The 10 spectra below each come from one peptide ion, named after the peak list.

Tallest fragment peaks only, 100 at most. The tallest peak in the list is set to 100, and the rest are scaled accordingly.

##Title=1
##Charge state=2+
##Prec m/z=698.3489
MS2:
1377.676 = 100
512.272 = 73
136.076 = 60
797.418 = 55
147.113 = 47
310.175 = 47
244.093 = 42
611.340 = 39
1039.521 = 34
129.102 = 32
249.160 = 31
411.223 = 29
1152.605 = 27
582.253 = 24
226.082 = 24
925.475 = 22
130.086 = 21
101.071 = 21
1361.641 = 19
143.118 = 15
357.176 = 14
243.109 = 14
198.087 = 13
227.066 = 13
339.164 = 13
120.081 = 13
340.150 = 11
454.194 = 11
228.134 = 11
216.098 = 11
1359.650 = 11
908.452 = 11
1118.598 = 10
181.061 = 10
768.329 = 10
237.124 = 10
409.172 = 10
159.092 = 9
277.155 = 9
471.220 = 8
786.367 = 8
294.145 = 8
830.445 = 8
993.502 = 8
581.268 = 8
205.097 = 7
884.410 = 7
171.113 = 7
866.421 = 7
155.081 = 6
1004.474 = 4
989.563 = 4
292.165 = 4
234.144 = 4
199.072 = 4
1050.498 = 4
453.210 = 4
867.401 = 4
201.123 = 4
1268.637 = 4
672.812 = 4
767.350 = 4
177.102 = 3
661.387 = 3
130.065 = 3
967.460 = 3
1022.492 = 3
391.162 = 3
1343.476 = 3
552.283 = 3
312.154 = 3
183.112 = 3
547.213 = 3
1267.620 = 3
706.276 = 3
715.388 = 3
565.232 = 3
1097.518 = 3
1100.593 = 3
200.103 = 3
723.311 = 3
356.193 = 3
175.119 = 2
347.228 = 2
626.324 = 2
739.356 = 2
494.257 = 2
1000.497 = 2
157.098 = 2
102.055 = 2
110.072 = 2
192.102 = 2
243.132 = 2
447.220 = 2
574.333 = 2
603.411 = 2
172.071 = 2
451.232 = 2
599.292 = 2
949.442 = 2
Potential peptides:
- QDLNQWVTTYK [almost certain]
Peak identities:
| m/z | ion |
|---|---|
| 101.071 | a(1) |
| 129.102 | y(1)-H2O |
| 130.086 | y(1)-NH3 |
| 136.076 | immonium Y |
| 147.113 | y(1) |
| 159.092 | immonium W |
| 183.112 | VT-H2O internal |
| 201.123 | VT internal |
| 216.098 | a(2) |
| 226.082 | b(2)-H2O |
| 227.066 | b(2)-NH3 |
| 228.134 | LN internal |
| 243.109 | NQ internal |
| 244.093 | b(2) |
| 292.165 | y(2)-H2O |
| 310.175 | y(2) |
| 339.164 | b(3)-H2O |
| 340.150 | b(3)-NH3 |
| 356.193 | LNQ internal |
| 357.176 | b(3) |
| 411.223 | y(3) |
| 453.210 | b(4)-H2O |
| 454.194 | b(4)-NH3 |
| 471.220 | b(4) |
| 494.257 | y(4)-H2O |
| 512.272 | y(4) |
| 581.268 | b(5)-H2O |
| 582.253 | b(5)-NH3 |
| 611.340 | y(5) |
| 767.350 | b(6)-H2O |
| 768.329 | b(6)-NH3 |
| 797.418 | y(6) |
| 866.421 | b(7)-H2O |
| 867.401 | b(7)-NH3 |
| 908.452 | y(7)-NH3 |
| 925.475 | y(7) |
| 967.460 | b(8)-H2O |
| 1022.492 | y(8)-NH3 |
| 1039.521 | y(8) |
| 1152.605 | y(9) |
| 1267.620 | y(10) |

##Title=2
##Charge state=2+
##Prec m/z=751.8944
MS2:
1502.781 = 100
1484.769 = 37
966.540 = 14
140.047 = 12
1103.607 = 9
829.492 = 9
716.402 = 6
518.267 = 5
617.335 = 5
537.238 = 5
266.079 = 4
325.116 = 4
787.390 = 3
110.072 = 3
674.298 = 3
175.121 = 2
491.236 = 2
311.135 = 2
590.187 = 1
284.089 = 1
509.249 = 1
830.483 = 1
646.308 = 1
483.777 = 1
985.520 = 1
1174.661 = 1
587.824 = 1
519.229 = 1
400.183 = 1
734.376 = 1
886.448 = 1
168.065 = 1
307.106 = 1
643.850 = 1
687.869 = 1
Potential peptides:
- EAQAHHLVVGSQAR [almost certain]
Peak identities:
| m/z | ion |
|---|---|
| 110.072 | immonium H |
| 175.121 | y(1) |
| 311.135 | b(3)-H2O |
| 400.183 | b(4) |
| 483.777 | y(9)^2 |
| 509.249 | a(5) |
| 518.267 | y(5) |
| 519.229 | b(5)-H2O |
| 537.238 | b(5) |
| 587.824 | y(11)^2 |
| 617.335 | y(6) |
| 646.308 | a(6) |
| 674.298 | b(6) |
| 716.402 | y(7) |
| 787.390 | b(7) |
| 829.492 | y(8) |
| 886.448 | b(8) |
| 966.540 | y(9) |
| 985.520 | b(9) |
| 1103.607 | y(10) |
| 1174.661 | y(11) |
| 1502.781 | prec |

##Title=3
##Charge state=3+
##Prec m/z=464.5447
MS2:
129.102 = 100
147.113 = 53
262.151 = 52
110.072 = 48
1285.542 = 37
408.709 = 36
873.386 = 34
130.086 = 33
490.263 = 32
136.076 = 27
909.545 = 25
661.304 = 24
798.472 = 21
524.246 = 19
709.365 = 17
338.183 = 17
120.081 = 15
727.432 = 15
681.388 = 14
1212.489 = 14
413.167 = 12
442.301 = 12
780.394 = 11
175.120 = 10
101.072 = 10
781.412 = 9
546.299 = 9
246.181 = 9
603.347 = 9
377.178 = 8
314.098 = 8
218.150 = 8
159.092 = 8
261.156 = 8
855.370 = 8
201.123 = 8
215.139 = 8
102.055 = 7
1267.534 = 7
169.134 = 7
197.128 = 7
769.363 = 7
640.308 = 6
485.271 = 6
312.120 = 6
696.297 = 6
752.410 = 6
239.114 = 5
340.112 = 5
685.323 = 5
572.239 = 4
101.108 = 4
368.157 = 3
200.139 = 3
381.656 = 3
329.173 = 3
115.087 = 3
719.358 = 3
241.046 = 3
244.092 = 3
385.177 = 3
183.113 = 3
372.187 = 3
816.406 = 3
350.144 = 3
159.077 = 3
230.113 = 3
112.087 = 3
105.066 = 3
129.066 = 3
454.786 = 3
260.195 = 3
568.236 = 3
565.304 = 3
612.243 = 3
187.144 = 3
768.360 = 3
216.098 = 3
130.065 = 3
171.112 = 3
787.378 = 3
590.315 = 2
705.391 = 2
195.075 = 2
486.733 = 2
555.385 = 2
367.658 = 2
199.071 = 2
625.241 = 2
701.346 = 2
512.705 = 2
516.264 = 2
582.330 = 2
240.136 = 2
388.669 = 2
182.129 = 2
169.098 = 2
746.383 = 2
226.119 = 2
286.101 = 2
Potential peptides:
- SQTHELGADDYR [highly likely]
Peak identities:
| m/z | ion |
|---|---|
| 101.072 | immonium Q |
| 102.055 | immonium E |
| 110.072 | immonium H |
| 112.087 | immonium R-NH3 |
| 136.076 | immonium Y |
| 175.120 | y(1) |
| 199.071 | b(2)-NH3 |
| 216.098 | b(2) |
| 338.183 | y(2) |
| 377.178 | b(7)^2 |
| 568.236 | y(4) |
| 696.297 | y(6) |

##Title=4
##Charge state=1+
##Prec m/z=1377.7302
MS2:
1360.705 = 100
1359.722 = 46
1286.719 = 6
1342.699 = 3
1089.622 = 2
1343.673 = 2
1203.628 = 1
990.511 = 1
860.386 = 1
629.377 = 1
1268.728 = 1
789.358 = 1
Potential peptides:
- QC[+57.0215]FLSLGALVNR [highly likely]
Peak identities:
| m/z | ion |
|---|---|
| 629.377 | y(6) |
| 789.358 | b(7)-NH3 |
| 860.386 | b(8)-NH3 |
| 990.511 | b(9) |
| 1089.622 | y(10) |
| 1203.628 | b(11) |
| 1359.722 | prec-H2O |
| 1360.705 | prec-NH3 |

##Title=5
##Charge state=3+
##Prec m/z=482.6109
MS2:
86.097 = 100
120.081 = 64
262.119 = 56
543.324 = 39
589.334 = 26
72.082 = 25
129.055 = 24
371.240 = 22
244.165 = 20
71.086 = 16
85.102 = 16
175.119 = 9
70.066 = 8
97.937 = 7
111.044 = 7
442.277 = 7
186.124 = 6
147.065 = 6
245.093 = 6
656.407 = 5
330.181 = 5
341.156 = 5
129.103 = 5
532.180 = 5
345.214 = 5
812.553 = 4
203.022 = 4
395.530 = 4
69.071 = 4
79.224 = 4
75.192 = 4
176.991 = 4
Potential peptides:
- VDLFMALITAPVR [highly likely]
Peak identities:
| m/z | ion |
|---|---|
| 70.066 | immonium P |
| 72.082 | immonium V |
| 86.097 | immonium L/I |
| 120.081 | immonium F |
| 175.119 | y(1) |
| 186.124 | y(3)^2 |
| 371.240 | y(3) |
| 442.277 | y(4) |
| 543.324 | y(5) |
| 656.407 | y(6) |

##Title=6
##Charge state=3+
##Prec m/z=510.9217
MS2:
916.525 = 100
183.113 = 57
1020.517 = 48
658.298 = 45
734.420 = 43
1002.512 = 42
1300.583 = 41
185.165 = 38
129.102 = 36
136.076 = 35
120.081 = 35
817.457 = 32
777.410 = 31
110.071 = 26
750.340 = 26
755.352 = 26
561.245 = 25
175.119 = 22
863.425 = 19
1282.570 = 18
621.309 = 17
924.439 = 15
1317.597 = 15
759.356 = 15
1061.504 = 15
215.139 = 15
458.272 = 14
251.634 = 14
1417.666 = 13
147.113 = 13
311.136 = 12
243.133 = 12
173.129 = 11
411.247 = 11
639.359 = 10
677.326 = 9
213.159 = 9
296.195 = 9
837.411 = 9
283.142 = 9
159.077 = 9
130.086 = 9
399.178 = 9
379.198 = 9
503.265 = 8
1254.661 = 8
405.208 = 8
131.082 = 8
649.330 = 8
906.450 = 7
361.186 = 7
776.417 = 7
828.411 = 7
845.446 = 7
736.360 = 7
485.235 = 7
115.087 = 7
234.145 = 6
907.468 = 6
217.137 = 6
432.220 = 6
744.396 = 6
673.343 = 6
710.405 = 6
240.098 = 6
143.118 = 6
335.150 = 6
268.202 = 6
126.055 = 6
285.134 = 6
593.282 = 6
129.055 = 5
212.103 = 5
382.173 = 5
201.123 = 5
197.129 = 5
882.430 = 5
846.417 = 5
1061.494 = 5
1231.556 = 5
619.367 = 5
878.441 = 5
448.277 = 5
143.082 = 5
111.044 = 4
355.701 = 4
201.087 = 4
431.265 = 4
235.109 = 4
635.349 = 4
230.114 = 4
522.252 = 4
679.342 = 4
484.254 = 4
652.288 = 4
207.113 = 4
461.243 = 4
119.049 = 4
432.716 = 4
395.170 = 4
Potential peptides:
- LVQEHSTSFPTER [almost certain]
Peak identities:
| m/z | ion |
|---|---|
| 110.071 | immonium H |
| 120.081 | immonium F |
| 175.119 | y(1) |
| 185.165 | a(2) |
| 213.159 | b(2) |
| 251.634 | y(4)^2 |
| 405.208 | y(3) |
| 432.716 | b(8)-H2O^2 |
| 484.254 | y(4)-H2O |
| 485.235 | y(4)-NH3 |
| 522.252 | y(9)-H2O^2 |
| 649.330 | y(5) |
| 677.326 | b(6)-NH3 |
| 736.360 | y(6) |
| 837.411 | y(7) |
| 882.430 | b(8) |
| 924.439 | y(8) |
| 1061.504 | y(9) |
| 1300.583 | y(11)-H2O |
| 1417.666 | y(12) |

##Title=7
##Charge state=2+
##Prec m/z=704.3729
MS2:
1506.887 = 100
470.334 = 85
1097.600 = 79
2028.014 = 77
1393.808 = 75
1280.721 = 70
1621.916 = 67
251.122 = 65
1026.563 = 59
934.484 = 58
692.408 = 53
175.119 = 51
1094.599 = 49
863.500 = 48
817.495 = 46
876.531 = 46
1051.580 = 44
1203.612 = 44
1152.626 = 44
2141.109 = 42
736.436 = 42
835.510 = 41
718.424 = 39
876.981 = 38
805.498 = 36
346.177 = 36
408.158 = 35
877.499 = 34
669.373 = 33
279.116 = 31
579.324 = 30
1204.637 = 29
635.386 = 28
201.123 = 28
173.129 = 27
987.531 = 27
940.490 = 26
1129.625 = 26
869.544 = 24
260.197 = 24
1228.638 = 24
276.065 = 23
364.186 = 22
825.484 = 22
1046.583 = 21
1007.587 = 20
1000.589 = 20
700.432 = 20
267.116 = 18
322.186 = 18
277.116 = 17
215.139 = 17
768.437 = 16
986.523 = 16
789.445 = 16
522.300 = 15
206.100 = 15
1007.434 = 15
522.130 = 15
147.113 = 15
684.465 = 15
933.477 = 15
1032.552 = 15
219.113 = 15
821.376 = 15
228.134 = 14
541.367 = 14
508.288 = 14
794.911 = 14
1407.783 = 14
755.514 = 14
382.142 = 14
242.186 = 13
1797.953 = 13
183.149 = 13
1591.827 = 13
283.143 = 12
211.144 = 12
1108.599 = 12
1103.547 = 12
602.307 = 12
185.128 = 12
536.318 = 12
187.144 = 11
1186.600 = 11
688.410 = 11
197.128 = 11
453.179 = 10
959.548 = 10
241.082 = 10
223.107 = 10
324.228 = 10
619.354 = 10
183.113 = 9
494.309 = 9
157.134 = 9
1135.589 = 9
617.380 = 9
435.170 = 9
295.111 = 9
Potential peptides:
- MFEMNATIPIIK [highly likely]
Peak identities:
| m/z | ion |
|---|---|
| 147.113 | y(1) |
| 242.186 | y(2)-H2O |
| 251.122 | a(2) |
| 260.197 | y(2) |
| 279.116 | b(2) |
| 408.158 | b(3) |
| 470.334 | y(4) |
| 684.465 | y(6) |
| 869.544 | y(8) |
| 1000.589 | y(9) |
| 1129.625 | y(10) |

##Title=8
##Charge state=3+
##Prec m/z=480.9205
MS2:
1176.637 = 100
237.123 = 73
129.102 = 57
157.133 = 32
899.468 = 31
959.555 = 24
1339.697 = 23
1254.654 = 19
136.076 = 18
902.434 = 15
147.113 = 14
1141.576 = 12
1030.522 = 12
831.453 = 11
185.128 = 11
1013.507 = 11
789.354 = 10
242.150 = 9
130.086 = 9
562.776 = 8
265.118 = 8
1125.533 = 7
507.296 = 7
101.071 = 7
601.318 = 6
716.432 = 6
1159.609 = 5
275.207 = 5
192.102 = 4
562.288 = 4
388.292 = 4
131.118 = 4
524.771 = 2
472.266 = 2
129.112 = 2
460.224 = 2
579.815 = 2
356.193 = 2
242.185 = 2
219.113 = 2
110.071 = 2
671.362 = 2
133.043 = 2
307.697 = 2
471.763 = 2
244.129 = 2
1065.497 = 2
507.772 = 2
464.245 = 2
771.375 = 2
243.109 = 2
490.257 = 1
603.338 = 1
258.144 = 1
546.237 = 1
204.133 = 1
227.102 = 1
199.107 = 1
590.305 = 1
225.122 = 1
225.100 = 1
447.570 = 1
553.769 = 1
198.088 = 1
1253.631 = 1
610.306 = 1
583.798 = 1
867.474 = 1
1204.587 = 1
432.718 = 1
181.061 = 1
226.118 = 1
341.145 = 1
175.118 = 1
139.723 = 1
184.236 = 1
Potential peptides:
- TYYERNPELKK [almost certain]
Peak identities:
| m/z | ion |
|---|---|
| 129.102 | y(1)-H2O |
| 129.112 | immonium R |
| 130.086 | y(1)-NH3 |
| 136.076 | immonium Y |
| 147.113 | y(1) |
| 199.107 | PE-CO internal |
| 227.102 | PE internal |
| 237.123 | a(2) |
| 242.185 | LK internal |
| 265.118 | b(2) |
| 275.207 | y(2) |
| 307.697 | y(5)^2 |
| 341.145 | NPE internal |
| 388.292 | y(3) |
| 579.815 | y(9)-H2O^2 |
| 1159.609 | y(9)-NH3 |
| 1176.637 | y(9) |
| 1339.697 | y(10) |

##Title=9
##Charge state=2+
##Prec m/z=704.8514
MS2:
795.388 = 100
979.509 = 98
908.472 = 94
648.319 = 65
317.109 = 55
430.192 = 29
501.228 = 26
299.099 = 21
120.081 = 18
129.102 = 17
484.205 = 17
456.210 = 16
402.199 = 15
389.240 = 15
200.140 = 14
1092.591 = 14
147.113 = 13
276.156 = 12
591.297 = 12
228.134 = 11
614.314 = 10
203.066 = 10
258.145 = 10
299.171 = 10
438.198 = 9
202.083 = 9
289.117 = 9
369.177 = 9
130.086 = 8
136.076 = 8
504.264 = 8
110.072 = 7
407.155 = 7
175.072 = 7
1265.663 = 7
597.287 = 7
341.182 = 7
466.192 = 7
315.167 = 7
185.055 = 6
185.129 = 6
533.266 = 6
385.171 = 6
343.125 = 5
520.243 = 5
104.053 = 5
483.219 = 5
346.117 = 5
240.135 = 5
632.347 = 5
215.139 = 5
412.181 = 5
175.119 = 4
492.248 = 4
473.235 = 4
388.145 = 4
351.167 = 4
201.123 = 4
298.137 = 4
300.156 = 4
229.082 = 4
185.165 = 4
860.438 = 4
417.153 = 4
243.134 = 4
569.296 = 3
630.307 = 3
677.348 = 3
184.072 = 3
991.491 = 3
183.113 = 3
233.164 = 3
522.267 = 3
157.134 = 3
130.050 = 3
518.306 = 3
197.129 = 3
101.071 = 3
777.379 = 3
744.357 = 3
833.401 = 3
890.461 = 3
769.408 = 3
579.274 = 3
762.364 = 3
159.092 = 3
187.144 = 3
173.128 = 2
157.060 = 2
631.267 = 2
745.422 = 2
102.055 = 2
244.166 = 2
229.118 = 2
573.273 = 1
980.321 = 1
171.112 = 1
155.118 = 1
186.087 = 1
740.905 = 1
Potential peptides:
- DSNLALFGSDLEK [almost certain]
Peak identities:
| m/z | ion |
|---|---|
| 102.055 | immonium E |
| 120.081 | immonium F |
| 129.102 | y(1)-H2O |
| 130.086 | y(1)-NH3 |
| 147.113 | y(1) |
| 157.134 | LA-CO internal |
| 175.072 | a(2) |
| 184.072 | SN-H2O internal |
| 185.055 | b(2)-H2O |
| 185.129 | LA internal |
| 200.140 | NL-CO internal |
| 201.123 | DL-CO internal |
| 202.083 | SN internal |
| 203.066 | b(2) |
| 215.139 | LE-CO internal |
| 228.134 | NL internal |
| 229.118 | DL internal |
| 243.134 | LE internal |
| 258.145 | y(2)-H2O |
| 276.156 | y(2) |
| 289.117 | a(3) |
| 299.099 | b(3)-H2O |
| 299.171 | NLA internal |
| 315.167 | SNL internal |
| 317.109 | b(3) |
| 389.240 | y(3) |
| 402.199 | a(4) |
| 407.155 | FGSD internal |
| 412.181 | b(4)-H2O |
| 430.192 | b(4) |
| 473.235 | a(5) |
| 483.219 | b(5)-H2O |
| 484.205 | b(5)-NH3 |
| 501.228 | b(5) |
| 504.264 | y(4) |
| 591.297 | y(5) |
| 597.287 | b(6)-NH3 |
| 614.314 | b(6) |
| 630.307 | y(6)-H2O |
| 648.319 | y(6) |
| 744.357 | b(7)-NH3 |
| 777.379 | y(7)-H2O |
| 795.388 | y(7) |
| 890.461 | y(8)-H2O |
| 908.472 | y(8) |
| 979.509 | y(9) |
| 1092.591 | y(10) |

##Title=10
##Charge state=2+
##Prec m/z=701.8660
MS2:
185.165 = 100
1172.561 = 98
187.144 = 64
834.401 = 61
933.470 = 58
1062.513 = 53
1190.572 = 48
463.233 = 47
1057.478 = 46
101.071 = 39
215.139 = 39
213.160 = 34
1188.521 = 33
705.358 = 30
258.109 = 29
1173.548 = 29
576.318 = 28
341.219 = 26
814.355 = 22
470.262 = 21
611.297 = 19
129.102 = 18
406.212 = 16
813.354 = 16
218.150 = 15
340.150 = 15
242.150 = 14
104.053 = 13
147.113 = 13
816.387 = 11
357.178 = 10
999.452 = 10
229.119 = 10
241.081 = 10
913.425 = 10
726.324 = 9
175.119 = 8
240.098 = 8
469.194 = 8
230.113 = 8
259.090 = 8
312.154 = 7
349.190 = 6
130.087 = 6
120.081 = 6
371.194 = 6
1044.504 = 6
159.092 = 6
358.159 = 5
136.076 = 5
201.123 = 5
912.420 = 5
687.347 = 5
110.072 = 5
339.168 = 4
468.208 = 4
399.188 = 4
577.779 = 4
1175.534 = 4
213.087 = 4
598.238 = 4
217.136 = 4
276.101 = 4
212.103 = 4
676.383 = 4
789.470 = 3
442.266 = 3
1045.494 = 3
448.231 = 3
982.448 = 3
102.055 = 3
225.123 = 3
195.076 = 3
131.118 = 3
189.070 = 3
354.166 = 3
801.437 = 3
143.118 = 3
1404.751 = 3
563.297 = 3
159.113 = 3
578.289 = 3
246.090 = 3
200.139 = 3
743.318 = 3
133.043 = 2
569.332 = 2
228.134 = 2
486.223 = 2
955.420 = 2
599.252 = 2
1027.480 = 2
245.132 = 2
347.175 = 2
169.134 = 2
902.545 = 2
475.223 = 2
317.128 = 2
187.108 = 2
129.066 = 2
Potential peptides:
- VIQEVEELGGMAK [almost certain]
Peak identities:
| m/z | ion |
|---|---|
| 101.071 | immonium Q |
| 102.055 | immonium E |
| 104.053 | immonium M |
| 129.102 | y(1)-H2O |
| 130.087 | y(1)-NH3 |
| 147.113 | y(1) |
| 185.165 | a(2) |
| 189.070 | GM internal |
| 200.139 | y(2)-H2O |
| 201.123 | y(2)-NH3 |
| 213.160 | b(2) |
| 218.150 | y(2) |
| 228.134 | LGG internal |
| 229.119 | EV internal |
| 230.113 | QE-CO internal |
| 240.098 | QE-H2O internal |
| 241.081 | EE-H2O internal |
| 242.150 | IQ internal |
| 246.090 | GGM internal |
| 258.109 | QE internal |
| 259.090 | EE internal |
| 317.128 | GGMA internal |
| 339.168 | QEV-H2O internal |
| 340.150 | EVE-H2O internal |
| 341.219 | b(3) |
| 349.190 | y(3) |
| 357.178 | QEV internal |
| 358.159 | EVE internal |
| 371.194 | IQE internal |
| 406.212 | y(4) |
| 442.266 | a(4) |
| 463.233 | y(5) |
| 470.262 | b(4) |
| 486.223 | QEVE internal |
| 569.332 | b(5) |
| 576.318 | y(6) |
| 687.347 | y(7)-H2O |
| 705.358 | y(7) |
| 816.387 | y(8)-H2O |
| 834.401 | y(8) |
| 933.470 | y(9) |
| 1044.504 | y(10)-H2O |
| 1045.494 | y(10)-NH3 |
| 1062.513 | y(10) |
| 1172.561 | y(11)-H2O |
| 1173.548 | y(11)-NH3 |
| 1190.572 | y(11) |

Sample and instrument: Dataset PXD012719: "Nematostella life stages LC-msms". Sample origin: Nematostella vectensis. Digestion was done with trypsin. MS instrument: Q Exactive. The peak lists were processed by MaxQuant, which moves fragments of known charge to their 1+ m/z.